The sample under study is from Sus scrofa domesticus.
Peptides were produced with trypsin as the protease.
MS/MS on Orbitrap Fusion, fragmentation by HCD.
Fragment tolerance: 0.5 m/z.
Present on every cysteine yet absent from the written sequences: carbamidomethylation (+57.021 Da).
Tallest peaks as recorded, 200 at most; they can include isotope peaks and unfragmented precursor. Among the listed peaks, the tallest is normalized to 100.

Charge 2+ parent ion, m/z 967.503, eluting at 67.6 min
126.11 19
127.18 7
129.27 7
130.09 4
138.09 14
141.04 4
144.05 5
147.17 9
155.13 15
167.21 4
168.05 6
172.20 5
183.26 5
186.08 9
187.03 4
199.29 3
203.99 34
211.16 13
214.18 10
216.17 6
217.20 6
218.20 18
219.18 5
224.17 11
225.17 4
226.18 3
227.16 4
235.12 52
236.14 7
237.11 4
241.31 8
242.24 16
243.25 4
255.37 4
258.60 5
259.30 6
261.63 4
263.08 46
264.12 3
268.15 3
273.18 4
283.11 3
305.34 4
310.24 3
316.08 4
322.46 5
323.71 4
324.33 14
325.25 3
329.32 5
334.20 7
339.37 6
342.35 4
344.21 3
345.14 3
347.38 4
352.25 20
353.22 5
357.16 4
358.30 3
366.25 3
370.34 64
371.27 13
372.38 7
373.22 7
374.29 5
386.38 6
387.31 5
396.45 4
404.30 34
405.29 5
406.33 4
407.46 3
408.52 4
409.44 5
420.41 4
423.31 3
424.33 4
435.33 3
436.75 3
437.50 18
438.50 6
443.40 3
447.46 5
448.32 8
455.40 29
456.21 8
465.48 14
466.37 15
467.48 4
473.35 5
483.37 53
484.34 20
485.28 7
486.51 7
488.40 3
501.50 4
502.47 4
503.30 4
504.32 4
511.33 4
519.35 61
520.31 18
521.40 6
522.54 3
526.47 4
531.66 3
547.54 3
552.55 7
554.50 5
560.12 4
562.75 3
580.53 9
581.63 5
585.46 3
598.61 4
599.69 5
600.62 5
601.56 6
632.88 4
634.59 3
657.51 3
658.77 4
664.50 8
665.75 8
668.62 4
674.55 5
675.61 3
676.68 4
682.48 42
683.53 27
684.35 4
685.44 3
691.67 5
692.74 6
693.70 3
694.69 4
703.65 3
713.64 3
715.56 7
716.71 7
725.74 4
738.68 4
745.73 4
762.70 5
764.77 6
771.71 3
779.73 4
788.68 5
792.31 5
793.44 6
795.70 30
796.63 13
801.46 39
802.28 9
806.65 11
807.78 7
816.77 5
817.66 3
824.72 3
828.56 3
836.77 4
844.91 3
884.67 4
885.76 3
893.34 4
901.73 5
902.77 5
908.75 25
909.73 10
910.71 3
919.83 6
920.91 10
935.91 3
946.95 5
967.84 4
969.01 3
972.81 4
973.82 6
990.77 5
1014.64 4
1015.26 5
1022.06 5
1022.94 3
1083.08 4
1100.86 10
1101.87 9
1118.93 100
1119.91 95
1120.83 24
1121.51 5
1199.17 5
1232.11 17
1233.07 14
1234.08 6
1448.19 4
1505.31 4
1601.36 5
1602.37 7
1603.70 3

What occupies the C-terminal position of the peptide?
K = lysine.

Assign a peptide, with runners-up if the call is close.
DFAPGSQLPILLYDGEAK 99%

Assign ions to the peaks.
- y1, 147.17
- y2, 218.20
- a2, 235.12
- b2, 263.08
- b3, 334.20
- y3, 347.38
- y4, 404.30
- y4 M+1, 405.29
- b5, 488.40
- y5, 519.35
- y5 M+1, 520.31
- y6, 682.48
- y7, 795.70
- y7 M+1, 796.63
- y8, 908.75
- y8 M+1, 909.73
- y10-H2O, 1100.86
- y10, 1118.93

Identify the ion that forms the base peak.
m/z 1118.93 is identified as y10, representing the last 10 residues (PILLYDGEAK), charge 1+.